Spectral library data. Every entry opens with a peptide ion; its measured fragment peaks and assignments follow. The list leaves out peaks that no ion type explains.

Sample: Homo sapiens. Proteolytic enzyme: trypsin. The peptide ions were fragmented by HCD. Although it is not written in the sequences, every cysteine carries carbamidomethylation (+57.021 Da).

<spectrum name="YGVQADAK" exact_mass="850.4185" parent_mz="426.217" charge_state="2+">
<mz>688.363 631.337 532.273 515.246 404.217 333.176 285.155 228.134 221.092 218.150 200.139 193.098 147.113 136.076 130.086 129.102 101.072</mz>
<relInt>32 7 11 11 8 7 7 6 17 30 11 11 39 100 29 57 9</relInt>
<assignment>"y7" "y6" "y5" "y5-NH3" "y4" "y3" "internal GVQ" "internal VQ" "b2" "y2" "y2-H2O" "a2" "y1" "imm Y" "y1-NH3" "y1-H2O" "imm Q"</assignment>
</spectrum>
Posterior probability: 0.99